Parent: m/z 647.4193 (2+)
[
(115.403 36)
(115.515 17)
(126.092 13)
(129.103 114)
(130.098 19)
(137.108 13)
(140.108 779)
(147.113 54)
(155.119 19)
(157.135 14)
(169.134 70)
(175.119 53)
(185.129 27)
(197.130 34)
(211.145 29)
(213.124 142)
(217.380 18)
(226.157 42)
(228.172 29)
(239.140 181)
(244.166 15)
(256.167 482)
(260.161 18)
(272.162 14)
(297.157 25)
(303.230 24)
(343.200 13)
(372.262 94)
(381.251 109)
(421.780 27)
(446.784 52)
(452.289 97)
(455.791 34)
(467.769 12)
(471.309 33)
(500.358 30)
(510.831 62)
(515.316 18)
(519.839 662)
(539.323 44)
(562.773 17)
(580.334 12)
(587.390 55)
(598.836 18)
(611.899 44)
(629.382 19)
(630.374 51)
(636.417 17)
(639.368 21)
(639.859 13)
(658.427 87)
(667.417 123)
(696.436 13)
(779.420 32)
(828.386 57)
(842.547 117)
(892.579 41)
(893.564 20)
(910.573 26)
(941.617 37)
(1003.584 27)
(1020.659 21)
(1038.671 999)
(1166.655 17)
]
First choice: AK[Propionyl]PVK[Propionyl]ASKPKK, 0.90
PTMs: propionylation on K2 and propionylation on K5; Monoisotopic mass: 1292.8180 Da; Precursor error: +4.7 ppm; Matched intensity: 67%; Bonds covered: 9 of 10; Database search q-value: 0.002; Protein match: Histone H1.0 (H1-0, P07305); Neutral mass: 1292.824 Da
Marked peaks:
[
(115.403 36) [unknown]
(115.515 17) [unknown]
(126.092 13) [unknown]
(129.103 114) [y1-H2O]
(130.098 19) [unknown]
(137.108 13) [unknown]
(140.108 779) [unknown]
(147.113 54) [y1]
(155.119 19) [unknown]
(157.135 14) [unknown]
(169.134 70) [internal PV-CO]
(175.119 53) [unknown]
(185.129 27) [unknown]
(197.130 34) [internal PV]
(211.145 29) [unknown]
(213.124 142) [unknown]
(217.380 18) [unknown]
(226.157 42) [internal KP]
(228.172 29) [a2]
(239.140 181) [b2-NH3]
(244.166 15) [unknown]
(256.167 482) [b2]
(260.161 18) [unknown]
(272.162 14) [unknown]
(297.157 25) [unknown]
(303.230 24) [unknown]
(343.200 13) [internal K[Propionyl]AS]
(372.262 94) [y3]
(381.251 109) [internal K[Propionyl]PV]
(421.780 27) [y7++]
(446.784 52) [unknown]
(452.289 97) [b4]
(455.791 34) [unknown]
(467.769 12) [unknown]
(471.309 33) [y8++]
(500.358 30) [y4]
(510.831 62) [y9-H2O++]
(515.316 18) [unknown]
(519.839 662) [y9++]
(539.323 44) [internal PVK[Propionyl]AS]
(562.773 17) [unknown]
(580.334 12) [unknown]
(587.390 55) [y5]
(598.836 18) [unknown]
(611.899 44) [y10++]
(629.382 19) [unknown]
(630.374 51) [unknown]
(636.417 17) [b5]
(639.368 21) [unknown]
(639.859 13) [unknown]
(658.427 87) [y6]
(667.417 123) [internal PVK[Propionyl]ASK]
(696.436 13) [unknown]
(779.420 32) [unknown]
(828.386 57) [unknown]
(842.547 117) [y7]
(892.579 41) [unknown]
(893.564 20) [unknown]
(910.573 26) [unknown]
(941.617 37) [y8]
(1003.584 27) [unknown]
(1020.659 21) [y9-H2O]
(1038.671 999) [y9]
(1166.655 17) [unknown]
]

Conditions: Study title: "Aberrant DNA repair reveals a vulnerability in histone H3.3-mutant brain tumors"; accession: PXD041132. Organism: Homo sapiens. Experimental condition: strain: U2OS; material: cells (histone gel bands from total extract). The protein sample was treated with trypsin for digestion. Spectra were recorded on Q Exactive HF using HCD fragmentation.